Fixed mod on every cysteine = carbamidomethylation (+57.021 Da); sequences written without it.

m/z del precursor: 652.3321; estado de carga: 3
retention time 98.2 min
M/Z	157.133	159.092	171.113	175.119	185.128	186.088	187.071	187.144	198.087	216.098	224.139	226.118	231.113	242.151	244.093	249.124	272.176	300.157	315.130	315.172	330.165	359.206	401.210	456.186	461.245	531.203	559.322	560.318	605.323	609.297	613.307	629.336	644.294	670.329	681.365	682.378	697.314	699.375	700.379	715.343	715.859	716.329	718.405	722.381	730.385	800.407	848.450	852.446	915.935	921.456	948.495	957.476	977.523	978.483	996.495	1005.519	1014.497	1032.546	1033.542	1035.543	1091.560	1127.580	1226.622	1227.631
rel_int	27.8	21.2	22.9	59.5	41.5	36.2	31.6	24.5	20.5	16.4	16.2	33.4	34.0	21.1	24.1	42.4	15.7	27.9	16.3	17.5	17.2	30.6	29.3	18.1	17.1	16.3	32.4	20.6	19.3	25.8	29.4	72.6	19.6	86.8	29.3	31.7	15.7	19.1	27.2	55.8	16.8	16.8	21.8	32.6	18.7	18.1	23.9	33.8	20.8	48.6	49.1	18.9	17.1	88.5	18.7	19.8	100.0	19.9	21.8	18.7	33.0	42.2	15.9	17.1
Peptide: AGGETDIAIIGSSLGGFYAR - very strong
PTMs: none; Molecular formula: C86H135N23O29; Theoretical neutral mass: 1953.9796 Da; Explained intensity: 25%; Bond coverage: 9 of 19; Observed mass: 1953.974 Da
Fragment matches:
175.119 y1
186.088 b3
244.093 internal GGE
315.130 b4
330.165 internal TDI
531.203 b6
613.307 y5
670.329 y6
697.314 b8-H2O
957.476 y9
996.495 y10-H2O
1014.497 y10
1127.580 y11

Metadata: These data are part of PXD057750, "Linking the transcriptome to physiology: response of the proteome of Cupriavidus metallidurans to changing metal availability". Material from Cupriavidus metallidurans CH34 was analysed. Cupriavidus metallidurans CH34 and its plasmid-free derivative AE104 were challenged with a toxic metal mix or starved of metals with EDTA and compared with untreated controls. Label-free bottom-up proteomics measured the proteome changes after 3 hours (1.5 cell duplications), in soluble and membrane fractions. Experimental condition: medium: Tris-buffered mineral salt medium with sodium gluconate. Protease used: trypsin. MS2 spectra: HCD, acquired on Orbitrap Exploris 480.